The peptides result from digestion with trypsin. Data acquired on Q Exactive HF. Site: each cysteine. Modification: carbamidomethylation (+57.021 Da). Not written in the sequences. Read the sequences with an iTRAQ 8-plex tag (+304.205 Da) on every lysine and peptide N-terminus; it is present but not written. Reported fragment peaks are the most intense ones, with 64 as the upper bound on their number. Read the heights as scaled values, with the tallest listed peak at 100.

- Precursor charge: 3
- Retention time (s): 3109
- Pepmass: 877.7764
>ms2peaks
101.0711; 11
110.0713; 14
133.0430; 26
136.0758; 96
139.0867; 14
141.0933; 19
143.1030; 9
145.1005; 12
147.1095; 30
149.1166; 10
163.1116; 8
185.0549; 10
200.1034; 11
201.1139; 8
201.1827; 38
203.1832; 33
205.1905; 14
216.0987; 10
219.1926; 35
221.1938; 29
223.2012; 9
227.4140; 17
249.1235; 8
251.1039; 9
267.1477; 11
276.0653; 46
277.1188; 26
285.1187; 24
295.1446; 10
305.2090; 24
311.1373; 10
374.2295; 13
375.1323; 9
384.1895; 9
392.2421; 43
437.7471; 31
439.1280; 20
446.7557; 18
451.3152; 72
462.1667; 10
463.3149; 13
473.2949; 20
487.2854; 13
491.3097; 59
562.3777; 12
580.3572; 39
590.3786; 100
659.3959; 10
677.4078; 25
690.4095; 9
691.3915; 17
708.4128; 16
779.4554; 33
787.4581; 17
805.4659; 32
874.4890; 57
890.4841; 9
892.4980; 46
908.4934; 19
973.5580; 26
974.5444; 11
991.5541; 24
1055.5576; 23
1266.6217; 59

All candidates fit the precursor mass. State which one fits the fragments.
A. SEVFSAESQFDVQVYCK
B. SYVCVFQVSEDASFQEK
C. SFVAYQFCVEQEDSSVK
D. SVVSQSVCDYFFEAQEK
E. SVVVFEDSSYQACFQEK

It's D: SVVSQSVCDYFFEAQEK.

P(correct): 0.99
Peak annotations: 101.0711 is imm Q | 133.0430 is imm C(cam) | 136.0758 is imm Y | 200.1034 is internal-AQ | 249.1235 is internal-FE-CO | 267.1477 is internal-FF-CO | 276.0653 is internal-CD | 277.1188 is internal-FE | 295.1446 is internal-FF | 305.2090 is intact tag | 311.1373 is internal-YF | 375.1323 is internal-VCD | 392.2421 is b(1) | 439.1280 is internal-CDY | 451.3152 is y(1) | 463.3149 is a(2) | 473.2949 is b(2)-H2O | 491.3097 is b(2) | 562.3777 is a(3) | 580.3572 is y(2) | 590.3786 is b(3) | 659.3959 is b(4)-H2O | 677.4078 is b(4) | 690.4095 is y(3)-H2O | 691.3915 is y(3)-NH3 | 708.4128 is y(3) | 779.4554 is y(4) | 787.4581 is b(5)-H2O | 805.4659 is b(5) | 874.4890 is b(6)-H2O | 890.4841 is y(5)-H2O | 892.4980 is b(6) | 908.4934 is y(5) | 973.5580 is b(7)-H2O | 974.5444 is b(7)-NH3 | 1055.5576 is y(6) | 1266.6217 is b(9)